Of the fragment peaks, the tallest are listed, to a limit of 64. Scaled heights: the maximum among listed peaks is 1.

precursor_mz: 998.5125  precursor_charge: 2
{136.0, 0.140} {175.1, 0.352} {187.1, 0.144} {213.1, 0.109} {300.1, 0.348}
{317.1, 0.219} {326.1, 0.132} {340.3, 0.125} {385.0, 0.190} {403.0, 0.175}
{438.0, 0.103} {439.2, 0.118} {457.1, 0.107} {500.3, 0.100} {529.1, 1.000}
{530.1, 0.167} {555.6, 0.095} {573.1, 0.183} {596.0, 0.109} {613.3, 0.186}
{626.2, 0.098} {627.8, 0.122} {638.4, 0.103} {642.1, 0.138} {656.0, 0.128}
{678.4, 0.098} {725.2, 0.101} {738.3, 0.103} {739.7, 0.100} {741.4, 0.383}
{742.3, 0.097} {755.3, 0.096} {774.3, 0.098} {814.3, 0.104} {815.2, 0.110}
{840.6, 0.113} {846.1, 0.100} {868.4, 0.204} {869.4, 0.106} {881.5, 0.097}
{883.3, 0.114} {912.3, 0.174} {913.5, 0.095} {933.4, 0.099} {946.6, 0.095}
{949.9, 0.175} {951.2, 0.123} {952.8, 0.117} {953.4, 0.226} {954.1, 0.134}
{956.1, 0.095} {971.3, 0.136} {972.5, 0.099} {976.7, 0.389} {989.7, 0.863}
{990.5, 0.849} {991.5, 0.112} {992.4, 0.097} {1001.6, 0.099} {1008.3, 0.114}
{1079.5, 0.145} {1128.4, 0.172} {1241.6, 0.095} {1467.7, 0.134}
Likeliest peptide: C[Carbamidomethyl]RPDLLISESTYATTIR (0.90)
Molecular formula: C85H142N24O29S | Mass error: +0.5 ppm | Explained intensity: 39% | Bonds covered: 7 of 16 | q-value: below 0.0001 | Neutral mass: 1995.010 Da
Peaks accounted for:
* 136.0 = Y immonium
* 175.1 = y1
* 300.1 = b2-NH3
* 317.1 = b2
* 529.1 = b4
* 530.1 = b4 isotope
* 642.1 = b5
* 738.3 = b6-NH3
* 755.3 = b6
* 868.4 = b7
* 869.4 = b7 isotope
* 912.3 = y8
* 913.5 = y8 isotope
* 989.7 = parent-H2O++
* 1128.4 = y10
* 1241.6 = y11
* 1467.7 = y13

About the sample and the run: Species in the dataset: Drosophila melanogaster and Homo sapiens. Recorded for this sample: strain: S2. The proteins were cleaved with trypsin. MS/MS acquired on Orbitrap Fusion. Expect fragment mass errors of up to 0.5 m/z.